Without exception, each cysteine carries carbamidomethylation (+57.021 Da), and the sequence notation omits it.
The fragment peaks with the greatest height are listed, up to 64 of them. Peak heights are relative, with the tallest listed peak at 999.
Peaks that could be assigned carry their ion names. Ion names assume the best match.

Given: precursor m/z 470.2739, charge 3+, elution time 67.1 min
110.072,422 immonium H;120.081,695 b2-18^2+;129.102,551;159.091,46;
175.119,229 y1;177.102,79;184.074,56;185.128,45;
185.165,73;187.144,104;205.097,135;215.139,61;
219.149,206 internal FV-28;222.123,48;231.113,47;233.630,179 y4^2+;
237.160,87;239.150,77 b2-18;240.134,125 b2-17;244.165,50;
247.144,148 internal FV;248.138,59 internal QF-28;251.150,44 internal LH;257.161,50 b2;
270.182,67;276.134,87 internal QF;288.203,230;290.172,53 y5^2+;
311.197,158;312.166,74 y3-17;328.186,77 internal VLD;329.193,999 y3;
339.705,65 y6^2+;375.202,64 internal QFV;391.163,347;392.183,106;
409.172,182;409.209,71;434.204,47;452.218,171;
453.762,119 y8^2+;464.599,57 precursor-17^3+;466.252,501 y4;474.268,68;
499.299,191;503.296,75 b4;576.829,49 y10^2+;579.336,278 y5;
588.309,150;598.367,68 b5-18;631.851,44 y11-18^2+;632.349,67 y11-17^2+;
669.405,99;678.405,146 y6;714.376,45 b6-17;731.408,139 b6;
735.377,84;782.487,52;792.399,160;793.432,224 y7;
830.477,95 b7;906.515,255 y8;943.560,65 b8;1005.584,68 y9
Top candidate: KQFVLDVLHPGR [0.99]
Chemical formula: C65H105N19O16
Bond coverage: 9 of 11
Protein: 40S ribosomal protein S24 (A0A0F7SHV2)
Species: Phaffia rhodozyma
Neutral mass: 1407.800 Da
Residues whose order the peaks leave open: K1-Q2, P10-G11

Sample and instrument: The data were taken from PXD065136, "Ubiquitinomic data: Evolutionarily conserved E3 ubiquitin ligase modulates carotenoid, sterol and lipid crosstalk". This one is from Phaffia rhodozyma. Sample details: strain: CBS 6938; material: cells; time: 12 h culture; extract: K-ε-GG ubiquitin remnant peptide enrichment. Peptides were produced with trypsin as the protease. Measured on Q Exactive HF-X (HCD).